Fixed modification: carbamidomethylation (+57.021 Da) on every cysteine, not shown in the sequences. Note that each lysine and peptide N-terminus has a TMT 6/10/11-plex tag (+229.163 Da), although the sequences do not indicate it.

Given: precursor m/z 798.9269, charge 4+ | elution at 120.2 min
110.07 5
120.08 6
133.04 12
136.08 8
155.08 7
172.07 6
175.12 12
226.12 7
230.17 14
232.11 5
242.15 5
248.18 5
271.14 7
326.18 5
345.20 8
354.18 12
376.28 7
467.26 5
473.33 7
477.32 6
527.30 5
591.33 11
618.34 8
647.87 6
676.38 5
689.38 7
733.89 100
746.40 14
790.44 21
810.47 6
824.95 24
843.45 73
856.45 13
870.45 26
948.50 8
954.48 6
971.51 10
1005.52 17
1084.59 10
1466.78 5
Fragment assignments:
mz,ion
175.12,y1 +R
618.34,y6
689.38,y7 +A
746.40,y8 +G
843.45,y9 +P
971.51,y10 +Q
1084.59,y11 +L
345.20,b1 +D
527.30,b7++
591.33,b8++ +Q
647.87,b9++ +L
676.38,b10++ +G
1466.78,b11 +D
733.89,b11++
790.44,b12++ +I
870.45,b13++ +C
948.50,b15++ +VG
1005.52,b16++ +N
954.48,y10-NH3
810.47,b5-NH3
155.08,internal PG
172.07,internal GN
226.12,internal QP
242.15,internal QL
271.14,internal VGN
354.18,internal QPGA
467.26,internal PGAGAI
133.04,immonium C(cam)
230.17,tag ion
What it could be: {"DVNLRPEQLGDICVGNVLQPGAGAIMAR": "secure, 99%"}
Modified residues: only the fixed ones; Formula: C133[13C]4H231N40[15N]O42S2; Calculated mass: 3191.6746 Da; Mass error: +1.2 ppm; Explained intensity: 83%; Bonds covered: 17 of 27; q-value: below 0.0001; From protein: 3-ketoacyl-CoA thiolase, peroxisomal (ACAA1, P09110); Residues: 75-102; Organism: Homo sapiens; Observed mass: 3191.678 Da

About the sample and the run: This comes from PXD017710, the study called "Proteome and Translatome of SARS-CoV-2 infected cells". The origin of the sample is Homo sapiens. Recorded for this sample: run type: fraction series; material: cells; fraction: 6. Proteins were digested with trypsin. Acquisition details: instrument Q Exactive HF, fragmentation HCD.